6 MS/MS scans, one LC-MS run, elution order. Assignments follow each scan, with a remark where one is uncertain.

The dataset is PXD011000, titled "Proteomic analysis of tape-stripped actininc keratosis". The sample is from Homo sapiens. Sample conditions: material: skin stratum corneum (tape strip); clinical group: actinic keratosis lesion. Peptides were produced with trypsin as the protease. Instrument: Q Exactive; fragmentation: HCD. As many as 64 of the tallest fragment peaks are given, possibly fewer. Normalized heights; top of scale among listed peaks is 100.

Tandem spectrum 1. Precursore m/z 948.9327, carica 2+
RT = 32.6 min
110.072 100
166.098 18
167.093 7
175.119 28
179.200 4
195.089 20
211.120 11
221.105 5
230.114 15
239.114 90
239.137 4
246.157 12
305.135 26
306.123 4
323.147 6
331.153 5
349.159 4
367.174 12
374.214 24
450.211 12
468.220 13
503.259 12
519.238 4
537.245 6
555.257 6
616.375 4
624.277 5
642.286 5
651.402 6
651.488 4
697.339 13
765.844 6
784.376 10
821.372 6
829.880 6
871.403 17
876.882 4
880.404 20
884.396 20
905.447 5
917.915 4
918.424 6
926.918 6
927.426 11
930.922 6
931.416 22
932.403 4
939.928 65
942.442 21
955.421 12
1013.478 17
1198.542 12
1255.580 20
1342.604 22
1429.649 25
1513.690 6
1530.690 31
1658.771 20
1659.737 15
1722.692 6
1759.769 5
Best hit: HTQTSSGGQAASSH(+57.02)EQAR, probable, 85%
Theoretical neutral mass: 1895.8470 Da; Error: +2.0 ppm; Bond coverage: 16 of 17; Residues whose order the peaks leave open: G8-Q9
Annotated peaks:
110.072 100 immonium H
166.098 18 ?
167.093 7 ?
175.119 28 y1
179.200 4 ?
195.089 20 ?
211.120 11 a2
221.105 5 b2-H2O
230.114 15 TQ internal
239.114 90 b2
239.137 4 ?
246.157 12 y2
305.135 26 ?
306.123 4 ?
323.147 6 ?
331.153 5 ?
349.159 4 b3-H2O
367.174 12 b3
374.214 24 y3
450.211 12 b4-H2O
468.220 13 b4
503.259 12 y4
519.238 4 ?
537.245 6 b5-H2O
555.257 6 b5
616.375 4 ?
624.277 5 b6-H2O
642.286 5 b6
651.402 6 ?
651.488 4 ?
697.339 13 y5
765.844 6 y15++
784.376 10 y6
821.372 6 y16-NH3++
829.880 6 y16++
871.403 17 y7
876.882 4 ?
880.404 20 y17++
884.396 20 b9
905.447 5 ?
917.915 4 ?
918.424 6 ?
926.918 6 ?
927.426 11 a10
930.922 6 ?
931.416 22 ?
932.403 4 ?
939.928 65 precursor-H2O++
942.442 21 y8
955.421 12 b10
1013.478 17 y9
1198.542 12 y11
1255.580 20 y12
1342.604 22 y13
1429.649 25 y14
1513.690 6 ?
1530.690 31 y15
1658.771 20 y16
1659.737 15 ?
1722.692 6 ?
1759.769 5 ?

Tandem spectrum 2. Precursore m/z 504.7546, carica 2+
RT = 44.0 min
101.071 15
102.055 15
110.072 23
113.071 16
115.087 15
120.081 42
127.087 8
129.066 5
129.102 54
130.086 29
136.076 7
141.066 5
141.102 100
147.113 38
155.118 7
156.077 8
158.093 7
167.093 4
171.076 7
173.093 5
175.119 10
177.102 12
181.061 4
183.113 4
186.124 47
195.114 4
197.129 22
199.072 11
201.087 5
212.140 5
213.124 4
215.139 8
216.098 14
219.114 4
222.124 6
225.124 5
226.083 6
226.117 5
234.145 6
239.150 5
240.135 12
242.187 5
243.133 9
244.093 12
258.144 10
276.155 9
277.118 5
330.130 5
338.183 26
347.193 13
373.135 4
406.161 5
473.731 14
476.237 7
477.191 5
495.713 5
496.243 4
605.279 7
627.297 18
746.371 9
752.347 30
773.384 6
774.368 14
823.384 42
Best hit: (+57.02)-KAFEEAEK, probable, 90%
Theoretical neutral mass: 1007.4924 Da; Error: +2.3 ppm; Bond coverage: 7 of 7; Residues whose order the peaks leave open: none
Annotated peaks:
101.071 15 ?
102.055 15 immonium E
110.072 23 ?
113.071 16 ?
115.087 15 ?
120.081 42 immonium F
127.087 8 ?
129.066 5 ?
129.102 54 y1-H2O
130.086 29 y1-NH3
136.076 7 ?
141.066 5 ?
141.102 100 ?
147.113 38 y1
155.118 7 ?
156.077 8 ?
158.093 7 ?
167.093 4 ?
171.076 7 ?
173.093 5 ?
175.119 10 ?
177.102 12 ?
181.061 4 ?
183.113 4 ?
186.124 47 b1
195.114 4 ?
197.129 22 ?
199.072 11 ?
201.087 5 ?
212.140 5 ?
213.124 4 ?
215.139 8 ?
216.098 14 ?
219.114 4 ?
222.124 6 ?
225.124 5 ?
226.083 6 ?
226.117 5 ?
234.145 6 ?
239.150 5 b2-H2O
240.135 12 b2-NH3
242.187 5 ?
243.133 9 ?
244.093 12 ?
258.144 10 y2-H2O
276.155 9 y2
277.118 5 ?
330.130 5 EEA internal
338.183 26 ?
347.193 13 y3
373.135 4 ?
406.161 5 FEE internal
473.731 14 ?
476.237 7 y4
477.191 5 ?
495.713 5 ?
496.243 4 precursor-NH3++
605.279 7 y5
627.297 18 ?
746.371 9 ?
752.347 30 y6
773.384 6 ?
774.368 14 ?
823.384 42 y7

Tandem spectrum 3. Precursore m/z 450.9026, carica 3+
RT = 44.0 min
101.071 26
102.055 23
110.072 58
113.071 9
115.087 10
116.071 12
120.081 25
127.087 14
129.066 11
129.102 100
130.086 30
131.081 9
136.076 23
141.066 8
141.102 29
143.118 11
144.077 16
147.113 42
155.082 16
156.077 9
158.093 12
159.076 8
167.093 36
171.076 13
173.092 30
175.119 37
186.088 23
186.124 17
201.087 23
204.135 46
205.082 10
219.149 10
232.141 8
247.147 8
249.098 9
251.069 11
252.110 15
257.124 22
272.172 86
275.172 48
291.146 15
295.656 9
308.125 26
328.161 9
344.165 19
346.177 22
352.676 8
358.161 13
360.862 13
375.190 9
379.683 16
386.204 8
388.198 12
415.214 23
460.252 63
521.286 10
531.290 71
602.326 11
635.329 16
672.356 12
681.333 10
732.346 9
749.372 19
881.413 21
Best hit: LGH(+57.02)GVNNAAGQAGK, unlikely, 35% or (+57.02)-LGHGVNNAAGQAGK, unlikely, 25%
Localization is not certain.
Annotated peaks (first sequence):
101.071 26 immonium Q
102.055 23 ?
110.072 58 immonium H
113.071 9 ?
115.087 10 ?
116.071 12 ?
120.081 25 ?
127.087 14 ?
129.066 11 ?
129.102 100 y1-H2O
130.086 30 y1-NH3
131.081 9 ?
136.076 23 ?
141.066 8 ?
141.102 29 ?
143.118 11 a2
144.077 16 ?
147.113 42 y1
155.082 16 ?
156.077 9 ?
158.093 12 ?
159.076 8 ?
167.093 36 ?
171.076 13 ?
173.092 30 ?
175.119 37 ?
186.088 23 ?
186.124 17 y2-H2O
201.087 23 ?
204.135 46 y2
205.082 10 ?
219.149 10 ?
232.141 8 ?
247.147 8 ?
249.098 9 ?
251.069 11 ?
252.110 15 ?
257.124 22 NAA internal
272.172 86 ?
275.172 48 y3
291.146 15 ?
295.656 9 ?
308.125 26 ?
328.161 9 VNN internal
344.165 19 ?
346.177 22 ?
352.676 8 ?
358.161 13 ?
360.862 13 ?
375.190 9 b7++
379.683 16 ?
386.204 8 y4-NH3
388.198 12 ?
415.214 23 ?
460.252 63 y5
521.286 10 b5
531.290 71 y6
602.326 11 y7
635.329 16 b6
672.356 12 ?
681.333 10 ?
732.346 9 b7-NH3
749.372 19 b7
881.413 21 ?

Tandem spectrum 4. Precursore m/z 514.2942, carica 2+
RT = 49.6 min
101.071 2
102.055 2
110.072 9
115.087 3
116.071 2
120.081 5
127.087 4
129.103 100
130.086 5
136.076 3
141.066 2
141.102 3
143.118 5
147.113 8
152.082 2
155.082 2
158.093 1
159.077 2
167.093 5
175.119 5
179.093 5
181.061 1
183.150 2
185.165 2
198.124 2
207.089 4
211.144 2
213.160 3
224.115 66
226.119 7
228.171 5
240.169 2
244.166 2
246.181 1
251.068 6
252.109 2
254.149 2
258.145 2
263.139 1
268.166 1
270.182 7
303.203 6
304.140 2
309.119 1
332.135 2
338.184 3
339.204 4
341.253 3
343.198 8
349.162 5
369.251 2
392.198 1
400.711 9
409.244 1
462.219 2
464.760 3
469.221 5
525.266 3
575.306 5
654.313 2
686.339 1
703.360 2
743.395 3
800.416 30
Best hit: VKPQLE(+57.02)EK, likely, 70% or VKPQLEE(+57.02)K, unlikely, 5%
Localization is not certain.
Annotated peaks (first sequence):
101.071 2 immonium Q
102.055 2 immonium E
110.072 9 ?
115.087 3 ?
116.071 2 ?
120.081 5 ?
127.087 4 ?
129.103 100 y1-H2O
130.086 5 y1-NH3
136.076 3 ?
141.066 2 ?
141.102 3 ?
143.118 5 ?
147.113 8 y1
152.082 2 ?
155.082 2 ?
158.093 1 ?
159.077 2 ?
167.093 5 ?
175.119 5 ?
179.093 5 ?
181.061 1 ?
183.150 2 ?
185.165 2 ?
198.124 2 ?
207.089 4 ?
211.144 2 b2-NH3
213.160 3 ?
224.115 66 ?
226.119 7 ?
228.171 5 b2
240.169 2 ?
244.166 2 ?
246.181 1 ?
251.068 6 ?
252.109 2 ?
254.149 2 ?
258.145 2 y2-H2O
263.139 1 ?
268.166 1 ?
270.182 7 ?
303.203 6 ?
304.140 2 ?
309.119 1 ?
332.135 2 ?
338.184 3 ?
339.204 4 ?
341.253 3 ?
343.198 8 ?
349.162 5 ?
369.251 2 ?
392.198 1 y6-NH3++
400.711 9 y6++
409.244 1 ?
462.219 2 y3
464.760 3 y7++
469.221 5 ?
525.266 3 ?
575.306 5 y4
654.313 2 ?
686.339 1 y5-NH3
703.360 2 y5
743.395 3 ?
800.416 30 y6

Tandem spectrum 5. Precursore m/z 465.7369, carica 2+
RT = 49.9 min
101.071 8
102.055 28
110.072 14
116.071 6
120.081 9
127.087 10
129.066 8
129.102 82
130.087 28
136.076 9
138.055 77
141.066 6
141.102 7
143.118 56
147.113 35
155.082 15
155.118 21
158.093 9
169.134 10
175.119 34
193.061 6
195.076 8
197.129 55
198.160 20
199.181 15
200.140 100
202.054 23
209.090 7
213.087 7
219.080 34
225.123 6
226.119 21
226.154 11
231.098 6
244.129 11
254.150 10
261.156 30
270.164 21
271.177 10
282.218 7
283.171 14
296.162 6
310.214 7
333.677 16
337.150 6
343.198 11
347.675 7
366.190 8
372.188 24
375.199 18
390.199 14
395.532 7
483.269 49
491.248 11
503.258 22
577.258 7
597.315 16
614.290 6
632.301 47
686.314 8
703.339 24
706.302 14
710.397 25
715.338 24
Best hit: QVAEE(+57.02)AAR, possible, 55%
Annotated peaks:
101.071 8 a1
102.055 28 immonium E
110.072 14 ?
116.071 6 ?
120.081 9 ?
127.087 10 ?
129.066 8 ?
129.102 82 ?
130.087 28 ?
136.076 9 ?
138.055 77 ?
141.066 6 ?
141.102 7 ?
143.118 56 ?
147.113 35 ?
155.082 15 ?
155.118 21 ?
158.093 9 y1-NH3
169.134 10 ?
175.119 34 y1
193.061 6 ?
195.076 8 ?
197.129 55 ?
198.160 20 ?
199.181 15 ?
200.140 100 a2
202.054 23 ?
209.090 7 ?
213.087 7 ?
219.080 34 ?
225.123 6 ?
226.119 21 ?
226.154 11 ?
231.098 6 ?
244.129 11 ?
254.150 10 ?
261.156 30 ?
270.164 21 ?
271.177 10 a3
282.218 7 ?
283.171 14 ?
296.162 6 ?
310.214 7 ?
333.677 16 ?
337.150 6 ?
343.198 11 ?
347.675 7 ?
366.190 8 ?
372.188 24 ?
375.199 18 ?
390.199 14 ?
395.532 7 ?
483.269 49 ?
491.248 11 ?
503.258 22 y4
577.258 7 ?
597.315 16 ?
614.290 6 ?
632.301 47 y5
686.314 8 y6-NH3
703.339 24 y6
706.302 14 ?
710.397 25 ?
715.338 24 ?

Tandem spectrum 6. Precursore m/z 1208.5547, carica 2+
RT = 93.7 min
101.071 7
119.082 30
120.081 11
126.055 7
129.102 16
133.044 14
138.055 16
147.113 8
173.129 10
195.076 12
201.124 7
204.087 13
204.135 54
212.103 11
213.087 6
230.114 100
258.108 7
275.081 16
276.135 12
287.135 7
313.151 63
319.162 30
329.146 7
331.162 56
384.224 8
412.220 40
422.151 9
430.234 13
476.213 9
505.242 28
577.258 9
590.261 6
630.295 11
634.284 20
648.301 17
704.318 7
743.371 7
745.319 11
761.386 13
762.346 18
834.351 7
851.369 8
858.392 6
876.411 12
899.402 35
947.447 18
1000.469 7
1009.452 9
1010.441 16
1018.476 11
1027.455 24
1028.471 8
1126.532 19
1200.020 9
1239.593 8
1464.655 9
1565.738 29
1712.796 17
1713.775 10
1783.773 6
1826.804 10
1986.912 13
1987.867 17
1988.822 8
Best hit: TQTVC(+57.02)NFTD(-18.01)GALVQHQEWDGK, likely, 75% or TQTVC(+57.02)NFT(-18.01)DGALVQHQEWDGK, unlikely, 15%
Localization is not certain.
Annotated peaks (first sequence):
101.071 7 immonium Q
119.082 30 ?
120.081 11 immonium F
126.055 7 ?
129.102 16 y1-H2O
133.044 14 immonium C(cam)
138.055 16 ?
147.113 8 y1
173.129 10 TV-CO internal
195.076 12 ?
201.124 7 TV internal
204.087 13 ?
204.135 54 y2
212.103 11 b2-H2O
213.087 6 b2-NH3
230.114 100 b2
258.108 7 QE internal
275.081 16 C(+57.02)N internal
276.135 12 ?
287.135 7 ?
313.151 63 b3-H2O
319.162 30 y3
329.146 7 ?
331.162 56 b3
384.224 8 ?
412.220 40 b4-H2O
422.151 9 C(+57.02)NF internal
430.234 13 b4
476.213 9 ?
505.242 28 y4
577.258 9 ?
590.261 6 b5
630.295 11 ?
634.284 20 y5
648.301 17 ?
704.318 7 ?
743.371 7 ?
745.319 11 y6-NH3
761.386 13 ?
762.346 18 y6
834.351 7 b7-NH3
851.369 8 b7
858.392 6 ?
876.411 12 ?
899.402 35 y7
947.447 18 ?
1000.469 7 ?
1009.452 9 y8-H2O
1010.441 16 y8-NH3
1018.476 11 ?
1027.455 24 y8
1028.471 8 ?
1126.532 19 y9
1200.020 9 ?
1239.593 8 ?
1464.655 9 ?
1565.738 29 y14
1712.796 17 y15
1713.775 10 ?
1783.773 6 ?
1826.804 10 ?
1986.912 13 ?
1987.867 17 ?
1988.822 8 ?